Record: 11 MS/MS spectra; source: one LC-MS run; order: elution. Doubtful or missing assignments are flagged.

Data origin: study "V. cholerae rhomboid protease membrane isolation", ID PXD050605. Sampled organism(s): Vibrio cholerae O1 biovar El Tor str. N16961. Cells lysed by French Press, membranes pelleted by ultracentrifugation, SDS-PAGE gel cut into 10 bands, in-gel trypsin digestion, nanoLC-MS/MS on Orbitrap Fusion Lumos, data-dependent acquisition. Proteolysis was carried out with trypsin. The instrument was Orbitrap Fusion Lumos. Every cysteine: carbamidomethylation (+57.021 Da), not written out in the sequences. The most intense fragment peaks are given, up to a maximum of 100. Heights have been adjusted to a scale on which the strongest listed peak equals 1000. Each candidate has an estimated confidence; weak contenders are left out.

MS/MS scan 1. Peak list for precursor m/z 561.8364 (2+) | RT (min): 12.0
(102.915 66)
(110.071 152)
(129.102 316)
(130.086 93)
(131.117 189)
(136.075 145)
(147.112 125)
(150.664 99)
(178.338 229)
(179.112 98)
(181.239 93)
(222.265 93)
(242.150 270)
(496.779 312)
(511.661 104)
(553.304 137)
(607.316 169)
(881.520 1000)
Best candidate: no reliable match

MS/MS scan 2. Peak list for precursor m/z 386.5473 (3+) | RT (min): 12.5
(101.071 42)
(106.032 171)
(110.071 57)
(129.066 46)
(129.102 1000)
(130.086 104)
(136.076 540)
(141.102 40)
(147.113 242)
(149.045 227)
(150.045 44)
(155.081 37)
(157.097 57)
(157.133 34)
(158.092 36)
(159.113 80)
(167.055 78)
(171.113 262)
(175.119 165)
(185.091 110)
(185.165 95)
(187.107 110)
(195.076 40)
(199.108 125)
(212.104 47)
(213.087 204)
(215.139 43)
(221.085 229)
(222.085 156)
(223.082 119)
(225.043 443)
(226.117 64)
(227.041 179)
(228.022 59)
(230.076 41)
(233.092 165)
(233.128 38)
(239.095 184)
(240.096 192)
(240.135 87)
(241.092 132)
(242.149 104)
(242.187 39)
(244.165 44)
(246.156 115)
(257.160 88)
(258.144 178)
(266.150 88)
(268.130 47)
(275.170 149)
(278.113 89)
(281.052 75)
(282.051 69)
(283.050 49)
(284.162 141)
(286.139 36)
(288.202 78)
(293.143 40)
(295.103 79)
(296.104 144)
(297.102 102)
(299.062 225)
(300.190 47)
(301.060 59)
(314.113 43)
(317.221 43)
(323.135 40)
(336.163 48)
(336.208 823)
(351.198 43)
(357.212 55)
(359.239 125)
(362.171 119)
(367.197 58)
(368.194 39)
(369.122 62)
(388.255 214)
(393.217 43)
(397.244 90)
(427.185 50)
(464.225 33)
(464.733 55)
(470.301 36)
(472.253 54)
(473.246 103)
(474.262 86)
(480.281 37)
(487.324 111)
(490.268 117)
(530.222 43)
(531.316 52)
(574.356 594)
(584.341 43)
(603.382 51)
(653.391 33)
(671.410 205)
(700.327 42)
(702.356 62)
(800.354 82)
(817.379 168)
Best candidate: VLKDNNDLAR (high, 90%)
Fragment matches: y1-17 = 158.092; y1 = 175.119; a2 = 185.165; y2 = 246.156; y3 = 359.239; y8-17^2 = 464.733; y8^2 = 473.246; y4 = 474.262; y6 = 702.356; y7-17 = 800.354; y7 = 817.379
Further peaks fit a co-eluting peptide: TPSVIQK, charge 2, m/z 386.73; its peaks: y1 = 147.113; b2 = 199.108; y2 = 275.170; b3 = 286.139; y3 = 388.255; y4 = 487.324; y5 = 574.356; y6 = 671.410

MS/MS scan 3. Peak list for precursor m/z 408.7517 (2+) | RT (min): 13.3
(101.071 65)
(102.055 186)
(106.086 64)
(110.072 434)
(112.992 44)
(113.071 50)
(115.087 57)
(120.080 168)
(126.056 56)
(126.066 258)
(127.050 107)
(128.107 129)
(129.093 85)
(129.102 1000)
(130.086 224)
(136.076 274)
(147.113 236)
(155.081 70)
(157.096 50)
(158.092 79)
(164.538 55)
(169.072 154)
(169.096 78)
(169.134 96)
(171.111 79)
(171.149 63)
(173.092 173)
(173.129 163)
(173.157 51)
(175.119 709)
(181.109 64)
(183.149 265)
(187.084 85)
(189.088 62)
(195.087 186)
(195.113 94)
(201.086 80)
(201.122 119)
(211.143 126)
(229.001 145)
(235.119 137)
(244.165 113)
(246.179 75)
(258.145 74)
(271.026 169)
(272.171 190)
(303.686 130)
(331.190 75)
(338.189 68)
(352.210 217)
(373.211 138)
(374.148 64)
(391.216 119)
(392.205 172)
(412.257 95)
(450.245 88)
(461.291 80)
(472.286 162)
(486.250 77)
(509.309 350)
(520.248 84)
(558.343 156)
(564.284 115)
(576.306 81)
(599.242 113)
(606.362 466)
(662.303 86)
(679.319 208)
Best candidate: LPPPPAPK (high, 95%)
Fragment matches: y1-18 = 129.102; y1-17 = 130.086; y1 = 147.113; a2 = 183.149; b2 = 211.143; y2 = 244.165; y6^2 = 303.686; y7^2 = 352.210; y4 = 412.257; y5 = 509.309; y6 = 606.362

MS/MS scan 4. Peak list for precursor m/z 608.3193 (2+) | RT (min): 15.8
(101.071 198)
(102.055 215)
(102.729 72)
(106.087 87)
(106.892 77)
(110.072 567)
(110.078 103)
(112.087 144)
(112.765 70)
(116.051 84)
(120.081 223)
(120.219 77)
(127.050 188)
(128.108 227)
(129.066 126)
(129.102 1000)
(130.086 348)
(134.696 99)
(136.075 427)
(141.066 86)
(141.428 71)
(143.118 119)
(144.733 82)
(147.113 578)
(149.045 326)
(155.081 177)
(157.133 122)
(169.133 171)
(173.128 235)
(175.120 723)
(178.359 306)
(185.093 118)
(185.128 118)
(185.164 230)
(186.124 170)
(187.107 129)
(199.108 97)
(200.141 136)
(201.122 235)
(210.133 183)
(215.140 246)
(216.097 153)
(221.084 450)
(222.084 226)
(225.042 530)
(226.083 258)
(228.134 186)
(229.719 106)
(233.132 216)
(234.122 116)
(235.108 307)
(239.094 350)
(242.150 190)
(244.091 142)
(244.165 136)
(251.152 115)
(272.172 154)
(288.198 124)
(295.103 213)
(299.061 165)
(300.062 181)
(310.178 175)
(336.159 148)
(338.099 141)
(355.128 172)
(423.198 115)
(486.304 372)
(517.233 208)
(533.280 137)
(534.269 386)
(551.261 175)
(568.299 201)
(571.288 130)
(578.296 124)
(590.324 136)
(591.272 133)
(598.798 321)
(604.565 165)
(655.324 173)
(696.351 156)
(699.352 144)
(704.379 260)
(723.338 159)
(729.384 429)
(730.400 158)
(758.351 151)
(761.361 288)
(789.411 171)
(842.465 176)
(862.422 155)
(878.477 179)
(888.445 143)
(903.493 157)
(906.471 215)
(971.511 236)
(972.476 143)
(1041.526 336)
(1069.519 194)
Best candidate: RYVDIGTTYK (low, 50%)
Fragment matches: R-17 immonium = 112.087; y1-18 = 129.102; y1-17 = 130.086; Y immonium = 136.075; y1 = 147.113; y2 = 310.178; b4 = 534.269; b6 = 704.379; a8 = 878.477; b8 = 906.471; y9-18 = 1041.526

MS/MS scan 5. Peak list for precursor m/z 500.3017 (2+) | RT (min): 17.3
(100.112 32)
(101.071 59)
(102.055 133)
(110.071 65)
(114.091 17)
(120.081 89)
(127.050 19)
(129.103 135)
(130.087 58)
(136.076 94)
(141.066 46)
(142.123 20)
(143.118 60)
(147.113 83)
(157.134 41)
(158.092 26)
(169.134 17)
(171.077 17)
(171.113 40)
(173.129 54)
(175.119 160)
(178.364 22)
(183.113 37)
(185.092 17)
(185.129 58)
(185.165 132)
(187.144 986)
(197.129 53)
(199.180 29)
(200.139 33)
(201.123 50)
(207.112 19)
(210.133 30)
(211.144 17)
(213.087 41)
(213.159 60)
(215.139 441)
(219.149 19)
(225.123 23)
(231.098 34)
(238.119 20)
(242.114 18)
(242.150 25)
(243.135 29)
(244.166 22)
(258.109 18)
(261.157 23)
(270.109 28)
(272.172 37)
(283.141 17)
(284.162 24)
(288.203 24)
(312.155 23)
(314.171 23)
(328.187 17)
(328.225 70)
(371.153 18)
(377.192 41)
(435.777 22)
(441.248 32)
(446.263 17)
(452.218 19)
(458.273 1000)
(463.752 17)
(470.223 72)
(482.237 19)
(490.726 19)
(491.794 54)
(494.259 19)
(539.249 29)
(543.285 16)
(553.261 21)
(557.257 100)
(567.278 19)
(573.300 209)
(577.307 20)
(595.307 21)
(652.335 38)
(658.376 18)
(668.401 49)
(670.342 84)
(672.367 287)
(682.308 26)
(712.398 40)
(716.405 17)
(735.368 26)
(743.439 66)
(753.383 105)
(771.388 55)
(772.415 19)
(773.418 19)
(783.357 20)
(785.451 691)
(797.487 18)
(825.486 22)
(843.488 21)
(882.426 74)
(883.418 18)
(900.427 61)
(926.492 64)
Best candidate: no reliable match
Part of the spectrum fits: TIIVDPSVR, charge 2, m/z 500.30; its peaks: y1 = 175.119; b2 = 215.139; b3 = 328.225; y4 = 458.273; y5 = 573.300; y6 = 672.367; y7 = 785.451

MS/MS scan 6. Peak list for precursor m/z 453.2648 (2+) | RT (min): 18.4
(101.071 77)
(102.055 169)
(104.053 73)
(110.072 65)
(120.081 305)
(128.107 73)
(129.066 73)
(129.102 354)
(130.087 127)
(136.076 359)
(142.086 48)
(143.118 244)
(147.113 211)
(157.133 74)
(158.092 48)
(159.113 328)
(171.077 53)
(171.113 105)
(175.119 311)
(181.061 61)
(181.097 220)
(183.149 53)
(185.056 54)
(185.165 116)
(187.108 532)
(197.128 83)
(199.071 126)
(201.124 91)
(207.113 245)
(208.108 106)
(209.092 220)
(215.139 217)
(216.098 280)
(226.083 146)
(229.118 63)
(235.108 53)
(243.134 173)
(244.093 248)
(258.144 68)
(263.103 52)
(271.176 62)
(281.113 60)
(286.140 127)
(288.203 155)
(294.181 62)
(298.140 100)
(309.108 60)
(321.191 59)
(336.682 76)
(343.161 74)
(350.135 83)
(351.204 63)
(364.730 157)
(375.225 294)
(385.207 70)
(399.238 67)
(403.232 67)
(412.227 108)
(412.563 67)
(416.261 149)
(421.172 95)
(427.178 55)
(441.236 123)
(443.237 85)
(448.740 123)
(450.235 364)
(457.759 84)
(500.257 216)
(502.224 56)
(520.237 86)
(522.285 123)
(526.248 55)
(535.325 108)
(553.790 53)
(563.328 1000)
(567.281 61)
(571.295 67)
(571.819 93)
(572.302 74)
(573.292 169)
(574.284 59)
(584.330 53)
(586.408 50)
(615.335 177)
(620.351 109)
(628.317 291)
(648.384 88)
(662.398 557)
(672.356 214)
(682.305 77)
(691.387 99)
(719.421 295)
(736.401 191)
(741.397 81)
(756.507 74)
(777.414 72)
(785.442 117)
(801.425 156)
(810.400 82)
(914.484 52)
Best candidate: ITKM[Oxidation]QLR (low, 50%)
Fragment matches: Q immonium = 101.071; M immonium = 104.053; y1-17 = 158.092; y1 = 175.119; b2-18 = 197.128; b2 = 215.139; y2-17 = 271.176; y2 = 288.203; y3-17 = 399.238; y3 = 416.261; y5 = 691.387

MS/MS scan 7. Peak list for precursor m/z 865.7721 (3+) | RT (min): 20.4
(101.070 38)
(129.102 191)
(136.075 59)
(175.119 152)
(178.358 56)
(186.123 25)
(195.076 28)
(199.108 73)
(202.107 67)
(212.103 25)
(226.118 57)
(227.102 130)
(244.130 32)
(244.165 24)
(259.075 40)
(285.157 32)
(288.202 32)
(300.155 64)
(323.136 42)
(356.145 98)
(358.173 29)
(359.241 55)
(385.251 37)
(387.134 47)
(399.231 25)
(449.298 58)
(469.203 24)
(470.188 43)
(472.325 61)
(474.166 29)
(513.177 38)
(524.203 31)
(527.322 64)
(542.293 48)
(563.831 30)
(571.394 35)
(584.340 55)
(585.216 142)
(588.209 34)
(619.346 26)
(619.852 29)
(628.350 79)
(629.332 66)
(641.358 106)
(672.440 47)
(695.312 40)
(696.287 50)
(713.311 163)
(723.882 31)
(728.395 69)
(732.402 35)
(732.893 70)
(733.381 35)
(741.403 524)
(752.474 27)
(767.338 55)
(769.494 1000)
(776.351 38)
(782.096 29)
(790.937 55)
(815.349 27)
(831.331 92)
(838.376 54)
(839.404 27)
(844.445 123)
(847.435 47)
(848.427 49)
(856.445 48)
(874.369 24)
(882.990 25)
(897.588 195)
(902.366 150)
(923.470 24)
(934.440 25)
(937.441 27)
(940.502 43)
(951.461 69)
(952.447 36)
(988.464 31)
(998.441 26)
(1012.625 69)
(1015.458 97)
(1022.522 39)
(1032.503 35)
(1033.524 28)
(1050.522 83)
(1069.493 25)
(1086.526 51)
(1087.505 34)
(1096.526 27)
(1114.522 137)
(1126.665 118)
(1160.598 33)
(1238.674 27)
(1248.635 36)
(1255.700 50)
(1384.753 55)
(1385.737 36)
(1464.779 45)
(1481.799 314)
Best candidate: [Gln->pyro-Glu]-QM[Oxidation]QSGGKDALVPEENDKPTVIALR (very high, 99%)
Fragment matches: Q immonium = 101.070; y1 = 175.119; internal GK = 186.123; b2-64 = 195.076; internal PT = 199.108; internal PE = 227.102; internal KD = 244.130; b2 = 259.075; y2 = 288.202; internal DAL = 300.155; b3-64 = 323.136; internal PEE = 356.145; internal NDK = 358.173; y3 = 359.241; y7^2 = 385.251; b3 = 387.134; y8^2 = 449.298; internal PEEN = 470.188; y4 = 472.325; b4 = 474.166; b5-18 = 513.177; y10^2 = 563.831; y5 = 571.394; internal PEEND = 585.216; b6 = 588.209; y11-18^2 = 619.346; y11-18^2+i = 619.852; y11^2 = 628.350; y6 = 672.440; internal PEENDK = 713.311; y13-18^2 = 732.402; y13-17^2 = 732.893; y13^2 = 741.403; y7-17 = 752.474; b8-64 = 767.338; y7 = 769.494; y14^2 = 790.937; b8 = 831.331; b9-64 = 838.376; prec-64^3 = 844.445; a9 = 874.369; y16^2 = 882.990; y8 = 897.588; b9 = 902.366; y17^2 = 940.502; b10-64 = 951.461; y9 = 1012.625; b10 = 1015.458; b11-64 = 1050.522; a11 = 1086.526; b11 = 1114.522; y10 = 1126.665; y11-17 = 1238.674; y11 = 1255.700; y12 = 1384.753; y13-17 = 1464.779; y13 = 1481.799

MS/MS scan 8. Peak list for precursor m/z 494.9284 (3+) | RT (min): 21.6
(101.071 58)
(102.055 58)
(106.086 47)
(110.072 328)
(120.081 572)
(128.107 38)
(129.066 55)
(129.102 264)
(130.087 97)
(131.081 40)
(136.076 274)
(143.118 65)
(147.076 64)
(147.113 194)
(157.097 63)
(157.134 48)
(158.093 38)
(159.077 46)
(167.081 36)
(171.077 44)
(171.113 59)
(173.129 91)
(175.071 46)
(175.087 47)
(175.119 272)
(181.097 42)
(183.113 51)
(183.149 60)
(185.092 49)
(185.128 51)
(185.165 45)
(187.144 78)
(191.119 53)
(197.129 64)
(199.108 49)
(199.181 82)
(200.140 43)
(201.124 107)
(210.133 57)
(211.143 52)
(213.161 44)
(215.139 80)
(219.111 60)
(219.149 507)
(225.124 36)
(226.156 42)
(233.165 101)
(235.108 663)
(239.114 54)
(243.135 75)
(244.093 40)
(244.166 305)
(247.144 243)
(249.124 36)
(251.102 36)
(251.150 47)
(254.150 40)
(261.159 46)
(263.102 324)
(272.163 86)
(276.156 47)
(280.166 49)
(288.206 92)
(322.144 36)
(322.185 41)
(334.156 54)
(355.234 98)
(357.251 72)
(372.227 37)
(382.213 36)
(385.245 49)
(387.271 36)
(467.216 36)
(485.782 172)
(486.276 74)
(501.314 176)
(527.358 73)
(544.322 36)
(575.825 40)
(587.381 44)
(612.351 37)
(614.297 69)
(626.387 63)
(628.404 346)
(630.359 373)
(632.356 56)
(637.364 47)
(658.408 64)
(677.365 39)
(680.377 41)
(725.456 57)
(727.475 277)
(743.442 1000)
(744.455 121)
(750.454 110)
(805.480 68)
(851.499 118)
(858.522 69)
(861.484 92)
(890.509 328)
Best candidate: unidentified

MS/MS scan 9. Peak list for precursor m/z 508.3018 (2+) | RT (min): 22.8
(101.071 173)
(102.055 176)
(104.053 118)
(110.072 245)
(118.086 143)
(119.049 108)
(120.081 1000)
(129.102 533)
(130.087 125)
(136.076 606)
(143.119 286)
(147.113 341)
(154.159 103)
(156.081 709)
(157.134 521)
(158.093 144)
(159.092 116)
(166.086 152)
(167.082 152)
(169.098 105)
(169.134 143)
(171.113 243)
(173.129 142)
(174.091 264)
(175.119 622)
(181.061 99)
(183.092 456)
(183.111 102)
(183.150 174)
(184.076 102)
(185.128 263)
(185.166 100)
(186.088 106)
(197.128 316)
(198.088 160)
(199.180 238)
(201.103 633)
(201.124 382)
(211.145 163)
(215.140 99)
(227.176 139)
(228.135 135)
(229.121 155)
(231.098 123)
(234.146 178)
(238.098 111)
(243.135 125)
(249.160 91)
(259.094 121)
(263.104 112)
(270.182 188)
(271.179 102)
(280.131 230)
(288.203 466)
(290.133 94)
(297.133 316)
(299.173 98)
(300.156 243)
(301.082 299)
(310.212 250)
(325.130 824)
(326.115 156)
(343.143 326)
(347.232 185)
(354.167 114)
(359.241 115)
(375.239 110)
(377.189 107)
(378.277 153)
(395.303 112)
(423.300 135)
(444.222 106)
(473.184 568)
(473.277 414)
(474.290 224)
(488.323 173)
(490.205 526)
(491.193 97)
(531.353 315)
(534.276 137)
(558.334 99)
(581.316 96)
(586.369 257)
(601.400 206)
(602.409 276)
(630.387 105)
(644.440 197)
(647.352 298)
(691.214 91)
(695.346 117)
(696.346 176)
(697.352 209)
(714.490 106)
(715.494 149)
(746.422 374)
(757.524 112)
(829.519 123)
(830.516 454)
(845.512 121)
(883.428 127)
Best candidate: GLVVLMDIR (high, 85%)
Fragment matches: M immonium = 104.053; a2 = 143.119; y1-17 = 158.093; b2 = 171.113; y1 = 175.119; b3 = 270.182; y2-17 = 271.179; y2 = 288.203; y4 = 534.276; y5 = 647.352; y6 = 746.422

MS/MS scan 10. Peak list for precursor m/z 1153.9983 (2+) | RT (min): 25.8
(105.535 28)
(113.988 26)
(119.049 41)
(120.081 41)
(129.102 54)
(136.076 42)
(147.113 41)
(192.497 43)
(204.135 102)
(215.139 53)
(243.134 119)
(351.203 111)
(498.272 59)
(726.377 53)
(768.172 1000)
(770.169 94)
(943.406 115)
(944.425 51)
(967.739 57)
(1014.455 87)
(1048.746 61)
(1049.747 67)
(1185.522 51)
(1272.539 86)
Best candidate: LEIGEQM[Oxidation]M[Oxidation]ASGNAGCNNFFGK (high, 90%)
Fragment matches: F immonium = 120.081; y1-18 = 129.102; y1 = 147.113; y2 = 204.135; a2 = 215.139; b2 = 243.134; y3 = 351.203; y4 = 498.272; y8 = 943.406; y9 = 1014.455; y11 = 1185.522; y12 = 1272.539

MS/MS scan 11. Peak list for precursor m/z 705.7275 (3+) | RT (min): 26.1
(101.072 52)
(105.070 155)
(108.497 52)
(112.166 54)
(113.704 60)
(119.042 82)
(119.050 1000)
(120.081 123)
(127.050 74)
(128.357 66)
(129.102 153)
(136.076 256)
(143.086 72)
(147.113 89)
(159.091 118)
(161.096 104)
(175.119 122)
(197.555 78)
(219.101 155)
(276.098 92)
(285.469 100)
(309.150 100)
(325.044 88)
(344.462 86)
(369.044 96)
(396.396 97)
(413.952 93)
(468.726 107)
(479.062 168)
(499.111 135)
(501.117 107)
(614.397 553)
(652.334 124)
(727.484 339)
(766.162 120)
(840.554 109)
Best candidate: unknown